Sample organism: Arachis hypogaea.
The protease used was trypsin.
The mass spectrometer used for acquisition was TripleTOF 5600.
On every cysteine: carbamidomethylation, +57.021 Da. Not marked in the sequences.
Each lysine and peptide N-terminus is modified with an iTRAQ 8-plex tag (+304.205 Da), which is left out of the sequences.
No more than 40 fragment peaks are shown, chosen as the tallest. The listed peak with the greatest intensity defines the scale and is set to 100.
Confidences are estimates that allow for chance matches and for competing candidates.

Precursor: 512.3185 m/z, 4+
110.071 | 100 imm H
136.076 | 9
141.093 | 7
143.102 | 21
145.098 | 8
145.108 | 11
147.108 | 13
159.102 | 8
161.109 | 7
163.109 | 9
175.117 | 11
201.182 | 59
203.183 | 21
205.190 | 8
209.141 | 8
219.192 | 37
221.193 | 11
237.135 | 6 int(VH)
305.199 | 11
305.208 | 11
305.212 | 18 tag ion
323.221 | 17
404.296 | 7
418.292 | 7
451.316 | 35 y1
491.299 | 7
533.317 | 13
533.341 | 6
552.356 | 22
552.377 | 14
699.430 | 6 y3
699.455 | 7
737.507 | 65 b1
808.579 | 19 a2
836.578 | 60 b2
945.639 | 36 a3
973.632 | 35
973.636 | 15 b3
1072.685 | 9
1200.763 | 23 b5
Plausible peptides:
- KVHVQFFTK | almost certain
PTMs: only the fixed ones | Formula: C76[13C]21H156N23[15N]3O21 | Share of listed intensity explained: 48% | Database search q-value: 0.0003 | Protein match: Bet v I/Major latex protein domain-containing protein (Ahy_B04g070186, A0A444ZFJ7) | Species: Arachis hypogaea | Precursor neutral mass: 2045.245 Da | Order not shown by the fragments: V4-Q5, F7-T8